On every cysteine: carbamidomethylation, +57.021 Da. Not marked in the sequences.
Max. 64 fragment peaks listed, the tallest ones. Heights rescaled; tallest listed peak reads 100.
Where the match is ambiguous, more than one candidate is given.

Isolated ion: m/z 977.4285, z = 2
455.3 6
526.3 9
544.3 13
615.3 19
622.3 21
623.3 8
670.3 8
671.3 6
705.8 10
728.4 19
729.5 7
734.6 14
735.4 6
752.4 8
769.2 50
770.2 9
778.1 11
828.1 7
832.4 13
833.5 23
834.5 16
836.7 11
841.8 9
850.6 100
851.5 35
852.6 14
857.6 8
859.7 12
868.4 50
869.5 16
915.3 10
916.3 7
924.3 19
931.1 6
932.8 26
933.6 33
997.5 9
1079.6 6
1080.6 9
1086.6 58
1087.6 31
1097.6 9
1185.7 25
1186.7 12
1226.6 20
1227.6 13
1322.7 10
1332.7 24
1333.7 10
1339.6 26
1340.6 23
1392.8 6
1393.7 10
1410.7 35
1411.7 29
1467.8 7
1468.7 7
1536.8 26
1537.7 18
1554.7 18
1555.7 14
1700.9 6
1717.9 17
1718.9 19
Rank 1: YTNNEFVDNELAGSYFA
Probability correct: 0.99
Chemical formula: C88H120N20O31; Precursor error: -0.2 ppm; Explained intensity: 61%; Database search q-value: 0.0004; Measured neutral mass: 1952.842 Da; Stretches of unproven order: Y1-E5, D8-N9, F16-A17
Labelled peaks: y5-H2O (526.3); y5 (544.3); y6 (615.3); b5 (622.3); b5 isotope (623.3); y7 (728.4); y7 isotope (729.5); b6-NH3 (752.4); b6 (769.2); b6 isotope (770.2); y8 (857.6); b7 (868.4); b7 isotope (869.5); b9-H2O (1079.6); y10 (1086.6); y10 isotope (1087.6); b9 (1097.6); y11 (1185.7); y11 isotope (1186.7); b10 (1226.6); b10 isotope (1227.6); b11-NH3 (1322.7); y12 (1332.7); y12 isotope (1333.7); b11 (1339.6); b11 isotope (1340.6); b12-H2O (1392.8); b12 (1410.7); b12 isotope (1411.7); b13 (1467.8); b13 isotope (1468.7); b14-H2O (1536.8); b14 (1554.7); b14 isotope (1555.7); b15-NH3 (1700.9); b15 (1717.9); b15 isotope (1718.9)

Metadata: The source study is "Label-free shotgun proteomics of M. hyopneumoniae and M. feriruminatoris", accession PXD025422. Species listed for the study: Mesomycoplasma hyopneumoniae 232 and Mycoplasma feriruminatoris. Sample details: strain: 232; material: cells; medium: Hayflick medium without glucose with 0.5% sodium pyruvate; time: 48 h growth. Enzyme: trypsin. Instrument: LTQ Orbitrap Velos; fragmentation: CID. Low-resolution MS/MS; allow 0.5 m/z on fragment masses.